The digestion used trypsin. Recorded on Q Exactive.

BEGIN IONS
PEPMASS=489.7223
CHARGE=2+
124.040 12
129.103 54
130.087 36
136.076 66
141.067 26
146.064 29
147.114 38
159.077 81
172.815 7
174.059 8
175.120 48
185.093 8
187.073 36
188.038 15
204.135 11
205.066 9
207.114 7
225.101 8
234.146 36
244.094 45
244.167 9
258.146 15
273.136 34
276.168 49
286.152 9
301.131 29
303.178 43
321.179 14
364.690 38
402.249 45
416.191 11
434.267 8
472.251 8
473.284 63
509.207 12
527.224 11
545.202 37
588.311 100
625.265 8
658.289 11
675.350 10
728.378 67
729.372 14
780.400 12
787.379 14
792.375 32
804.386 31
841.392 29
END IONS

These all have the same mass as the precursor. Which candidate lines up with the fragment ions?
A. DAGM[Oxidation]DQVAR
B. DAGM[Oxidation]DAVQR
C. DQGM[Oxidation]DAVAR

Result: B, DAGM[Oxidation]DAVQR. A count of matched b and y ions gives 6 for A, 8 for B and 2 for C.

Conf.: high, 99%
Marked peaks: 159.077 = a2; 175.120 = y1; 187.073 = b2; 244.094 = b3; 286.152 = y2-17; 303.178 = y2; 402.249 = y3; 473.284 = y4; 588.311 = y5; 792.375 = y7